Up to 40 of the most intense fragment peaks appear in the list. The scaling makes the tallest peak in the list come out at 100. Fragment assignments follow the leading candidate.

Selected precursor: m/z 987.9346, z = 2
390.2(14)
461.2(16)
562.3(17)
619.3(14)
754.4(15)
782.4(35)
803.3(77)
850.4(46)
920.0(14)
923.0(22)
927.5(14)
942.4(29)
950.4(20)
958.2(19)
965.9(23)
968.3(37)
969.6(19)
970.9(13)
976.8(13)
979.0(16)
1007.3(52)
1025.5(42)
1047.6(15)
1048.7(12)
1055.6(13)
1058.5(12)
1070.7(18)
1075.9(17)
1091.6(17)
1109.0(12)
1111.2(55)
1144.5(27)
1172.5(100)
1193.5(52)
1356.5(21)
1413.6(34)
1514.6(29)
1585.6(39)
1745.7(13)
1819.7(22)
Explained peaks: y6 (803.3) | y8 (1007.3) | y9 (1193.5) | y10 (1356.5) | y11 (1413.6) | y12 (1514.6) | y13 (1585.6) | b1 (390.2) | b2 (461.2) | b3 (562.3) | b4 (619.3) | b5 (782.4) | b6 (968.3) | b7 (1025.5) | b8 (1172.5) | b12++ (850.4) | a5 (754.4) | a8 (1144.5) | b6-H2O or y7 (950.4) | p-H2O++ (979.0)
Sequence: [TMT6plex]-C[Carbamidomethyl]ATGYWGFPNC[Carbamidomethyl]RPC[Carbamidomethyl]
Confidence: 0.99
Molecular formula: C83[13C]4H124N23[15N]O23S3 | Monoisotopic mass: 1973.8538 Da | Precursor mass error: +0.4 ppm | Share of listed intensity explained: 65% | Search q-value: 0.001 | Source protein: Laminin subunit alpha-5 (LAMA5, O15230) | Position in protein: 1471-1484 | Measured neutral mass: 1973.855 Da | Termini: one end was not made by the enzyme | Order not shown by the fragments: P9-R12, P13-C14

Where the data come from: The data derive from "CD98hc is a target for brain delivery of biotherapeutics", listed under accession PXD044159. Sample species: Homo sapiens. Proteins were proteolysed with trypsin. Instrument: Orbitrap Fusion (fragmentation by CID). Fragment m/z values are accurate only to about 0.5.